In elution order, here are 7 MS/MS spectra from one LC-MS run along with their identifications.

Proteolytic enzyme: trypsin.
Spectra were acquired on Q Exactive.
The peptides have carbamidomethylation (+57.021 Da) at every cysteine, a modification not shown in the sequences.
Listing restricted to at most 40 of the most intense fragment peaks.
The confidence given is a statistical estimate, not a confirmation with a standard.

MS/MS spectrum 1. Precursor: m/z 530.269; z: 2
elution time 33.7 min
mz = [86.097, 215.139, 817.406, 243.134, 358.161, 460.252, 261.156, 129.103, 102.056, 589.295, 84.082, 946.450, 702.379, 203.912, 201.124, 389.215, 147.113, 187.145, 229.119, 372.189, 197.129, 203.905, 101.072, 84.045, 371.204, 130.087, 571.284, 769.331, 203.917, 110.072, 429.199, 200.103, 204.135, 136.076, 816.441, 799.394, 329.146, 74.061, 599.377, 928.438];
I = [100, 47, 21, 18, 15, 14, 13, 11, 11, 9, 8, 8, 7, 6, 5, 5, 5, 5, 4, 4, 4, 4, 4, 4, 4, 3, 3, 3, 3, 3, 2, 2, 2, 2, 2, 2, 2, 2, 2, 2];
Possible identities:
1) LEDLEAQGGK (very high, 99%)
PTMs: none
Chemical formula: C44H74N12O18
Bond coverage: 9 of 9
Fragment assignments: immonium E-H2O (84.045), immonium K-NH3 (84.082), immonium L/I (86.097), immonium Q (101.072), immonium E (102.056), y1-H2O+ (129.103), y1-NH3+ (130.087), y1+ (147.113), internal-AQ (200.103), internal-DL-CO (201.124), y2+ (204.135), a2+ (215.139), internal-DL (229.119), b2+ (243.134), y3+ (261.156), internal-EAQ (329.146), b3+ (358.161), y4-H2O+ (371.204), y4-NH3+ (372.189), y4+ (389.215), internal-DLEA (429.199), y5+ (460.252), y6-H2O+ (571.284), y6+ (589.295), y7+ (702.379), y8+ (817.406), y9-H2O+ (928.438), y9+ (946.450)

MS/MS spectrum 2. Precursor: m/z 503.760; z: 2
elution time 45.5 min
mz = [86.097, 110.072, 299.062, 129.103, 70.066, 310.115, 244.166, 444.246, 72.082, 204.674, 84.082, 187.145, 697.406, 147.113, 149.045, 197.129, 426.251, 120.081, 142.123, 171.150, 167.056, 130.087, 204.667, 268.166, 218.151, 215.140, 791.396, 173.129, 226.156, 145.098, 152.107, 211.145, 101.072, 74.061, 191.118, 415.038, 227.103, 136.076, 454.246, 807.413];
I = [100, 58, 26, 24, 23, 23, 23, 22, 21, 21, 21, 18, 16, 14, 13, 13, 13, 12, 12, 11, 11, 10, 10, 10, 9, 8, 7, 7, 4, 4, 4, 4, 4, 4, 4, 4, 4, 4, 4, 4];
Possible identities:
1) DGHPLGWPK (high, 90%)
PTMs: none
Chemical formula: C47H67N13O12
Bond coverage: 3 of 8
Fragment assignments: immonium P (70.066), immonium K-NH3 (84.082), immonium L/I (86.097), immonium H (110.072), y1-H2O+ (129.103), y1-NH3+ (130.087), y1+ (147.113), internal-PL (211.145), y2-H2O+ (226.156), y2+ (244.166), internal-PLG (268.166), b3+ (310.115), internal-PLGW (454.246), y6+ (697.406)

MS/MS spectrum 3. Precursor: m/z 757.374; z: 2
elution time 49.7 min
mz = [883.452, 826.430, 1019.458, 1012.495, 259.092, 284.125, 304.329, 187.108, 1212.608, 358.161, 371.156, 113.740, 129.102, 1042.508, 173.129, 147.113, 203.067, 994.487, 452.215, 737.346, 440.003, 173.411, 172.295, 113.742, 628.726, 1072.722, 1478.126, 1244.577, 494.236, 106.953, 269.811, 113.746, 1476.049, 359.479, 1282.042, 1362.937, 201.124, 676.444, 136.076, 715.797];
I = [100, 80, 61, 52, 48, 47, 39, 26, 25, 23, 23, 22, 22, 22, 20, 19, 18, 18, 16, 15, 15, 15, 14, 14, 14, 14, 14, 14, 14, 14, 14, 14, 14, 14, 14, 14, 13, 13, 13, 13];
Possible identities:
1) DSVSLEGPPQEVEK (high, 90%)
PTMs: none
Chemical formula: C64H104N16O26
Bond coverage: 6 of 13
Fragment assignments: y1-H2O+ (129.102), y1+ (147.113), b2+ (203.067), b3-H2O+ (284.125), internal-EVE (358.161), b4-H2O+ (371.156), internal-PPQE (452.215), y7+ (826.430), y8+ (883.452), y9-H2O+ (994.487), y9+ (1012.495), y11+ (1212.608)

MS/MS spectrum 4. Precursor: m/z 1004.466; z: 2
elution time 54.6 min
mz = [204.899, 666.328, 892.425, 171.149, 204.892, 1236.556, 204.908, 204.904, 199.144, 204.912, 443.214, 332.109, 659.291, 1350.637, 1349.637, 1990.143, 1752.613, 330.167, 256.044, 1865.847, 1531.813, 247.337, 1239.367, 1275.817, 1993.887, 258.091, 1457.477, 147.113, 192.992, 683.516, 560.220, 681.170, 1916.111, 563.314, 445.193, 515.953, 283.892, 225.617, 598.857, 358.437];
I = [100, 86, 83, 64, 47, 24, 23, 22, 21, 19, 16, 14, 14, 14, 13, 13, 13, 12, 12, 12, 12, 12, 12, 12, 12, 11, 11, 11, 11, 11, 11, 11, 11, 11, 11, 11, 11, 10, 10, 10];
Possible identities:
1) VVEDSELSEQPEPCYVK (high, 90%)
PTMs: only the fixed ones
Chemical formula: C86H134N20O33S
Bond coverage: 7 of 16
Fragment assignments: y1+ (147.113), a2+ (171.149), b2+ (199.144), internal-SEL (330.167), internal-EDS (332.109), b4+ (443.214), internal-DSEL (445.193), b6+ (659.291), y5+ (666.328), y7+ (892.425), y10+ (1236.556), y11+ (1349.637), y11+ 13C (1350.637)

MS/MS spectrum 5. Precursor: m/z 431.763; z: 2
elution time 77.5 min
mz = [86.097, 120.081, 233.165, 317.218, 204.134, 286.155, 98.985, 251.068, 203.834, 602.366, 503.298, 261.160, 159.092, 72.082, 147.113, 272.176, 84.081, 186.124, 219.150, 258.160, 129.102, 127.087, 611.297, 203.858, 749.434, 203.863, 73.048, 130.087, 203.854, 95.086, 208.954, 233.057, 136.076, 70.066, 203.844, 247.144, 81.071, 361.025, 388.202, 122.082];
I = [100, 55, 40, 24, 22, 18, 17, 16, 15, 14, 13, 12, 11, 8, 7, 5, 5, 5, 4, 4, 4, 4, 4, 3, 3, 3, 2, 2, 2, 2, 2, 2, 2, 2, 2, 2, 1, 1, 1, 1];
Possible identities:
1) LFVWIGK (very high, 99%)
PTMs: none
Chemical formula: C45H67N9O8
Bond coverage: 6 of 6
Fragment assignments: immonium V (72.082), immonium K-NH3 (84.081), immonium L/I (86.097), immonium F (120.081), y1-H2O+ (129.102), y1-NH3+ (130.087), y1+ (147.113), immonium W (159.092), y2-H2O+ (186.124), y2+ (204.134), internal-FV-CO (219.150), a2+ (233.165), internal-FV (247.144), internal-VW-CO (258.160), b2+ (261.160), internal-VW (286.155), y3+ (317.218), y4+ (503.298), y5+ (602.366), y6+ (749.434)

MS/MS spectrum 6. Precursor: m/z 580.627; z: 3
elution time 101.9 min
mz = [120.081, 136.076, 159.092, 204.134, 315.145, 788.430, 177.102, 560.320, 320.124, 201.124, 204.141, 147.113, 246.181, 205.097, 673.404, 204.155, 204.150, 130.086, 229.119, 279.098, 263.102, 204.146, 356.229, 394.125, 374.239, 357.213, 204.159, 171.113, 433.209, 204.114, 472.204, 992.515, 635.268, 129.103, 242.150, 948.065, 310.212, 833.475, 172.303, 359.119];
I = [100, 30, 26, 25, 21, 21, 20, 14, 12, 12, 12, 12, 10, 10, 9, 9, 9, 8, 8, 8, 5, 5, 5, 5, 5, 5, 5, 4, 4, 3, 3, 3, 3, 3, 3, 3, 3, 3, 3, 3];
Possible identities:
1) YDDIGALGFDLWQVK (very high, 99%)
PTMs: none
Chemical formula: C82H118N18O24
Bond coverage: 10 of 14
Fragment assignments: immonium F (120.081), y1-H2O+ (129.103), y1-NH3+ (130.086), immonium Y (136.076), y1+ (147.113), immonium W (159.092), internal-IG (171.113), internal-GF-CO (177.102), internal-DI-CO (201.124), internal-GF (205.097), internal-DI (229.119), internal-IGA (242.150), y2+ (246.181), internal-FD (263.102), b2+ (279.098), internal-WQ (315.145), internal-GFD (320.124), y3-H2O+ (356.229), y3-NH3+ (357.213), y3+ (374.239), b3+ (394.125), internal-LGFD (433.209), y4+ (560.320), b6+ (635.268), y5+ (673.404), y6+ (788.430), y8+ (992.515)

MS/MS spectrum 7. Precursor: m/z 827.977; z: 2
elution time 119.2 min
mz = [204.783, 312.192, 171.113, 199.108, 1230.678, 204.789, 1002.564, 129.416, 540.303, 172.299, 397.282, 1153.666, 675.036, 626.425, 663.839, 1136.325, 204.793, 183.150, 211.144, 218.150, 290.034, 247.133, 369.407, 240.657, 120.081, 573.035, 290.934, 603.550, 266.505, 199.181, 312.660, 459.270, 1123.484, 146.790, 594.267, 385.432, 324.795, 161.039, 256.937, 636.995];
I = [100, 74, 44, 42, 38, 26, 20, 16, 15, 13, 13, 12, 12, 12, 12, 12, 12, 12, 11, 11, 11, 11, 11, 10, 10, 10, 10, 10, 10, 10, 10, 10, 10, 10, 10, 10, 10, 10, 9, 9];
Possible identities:
1) TPLIDLMQDALILAK (high, 90%)
PTMs: none
Chemical formula: C75H131N17O22S
Bond coverage: 6 of 14
Fragment assignments: a2+ (171.113), b2+ (199.108), y2+ (218.150), b3+ (312.192), b5+ (540.303), y9+ (1002.564), y11+ (1230.678)